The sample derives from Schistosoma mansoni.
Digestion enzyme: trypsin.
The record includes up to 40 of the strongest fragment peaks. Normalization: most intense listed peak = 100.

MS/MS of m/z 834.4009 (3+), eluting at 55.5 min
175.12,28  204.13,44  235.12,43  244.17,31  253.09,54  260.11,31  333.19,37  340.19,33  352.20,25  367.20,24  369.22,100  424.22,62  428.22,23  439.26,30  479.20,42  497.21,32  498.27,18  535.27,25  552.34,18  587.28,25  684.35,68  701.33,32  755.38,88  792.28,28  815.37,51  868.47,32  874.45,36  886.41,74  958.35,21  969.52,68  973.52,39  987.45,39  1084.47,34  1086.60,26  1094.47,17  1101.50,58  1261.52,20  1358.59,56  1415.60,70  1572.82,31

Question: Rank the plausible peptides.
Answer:
1. VC(cam)KFPLEVLGPC(cam)NTANNYGYGK [secure, 99%]

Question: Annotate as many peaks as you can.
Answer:
204.13 y(2)
260.11 b(2)
340.19 internal PLE
367.20 y(3)
424.22 y(4)
439.26 internal PLEV
535.27 b(4)
552.34 internal PLEVL
587.28 y(5)
701.33 y(6)
815.37 y(7)
874.45 b(7)
886.41 y(8)
973.52 b(8)
987.45 y(9)
1084.47 y(10)-NH3
1086.60 b(9)
1101.50 y(10)
1261.52 y(11)
1358.59 y(12)
1415.60 y(13)
Looks chimeric with: HPFDPPSGMQKPTVEDTSDDSVTLAWEPPR, charge 4, m/z 834.90; its peaks: y(1) 175.12, b(2) 235.12, y(3) 369.22, b(4) 497.21, y(4) 498.27, y(5) 684.35, y(6) 755.38, y(7) 868.47, y(8) 969.52, b(10) 1094.47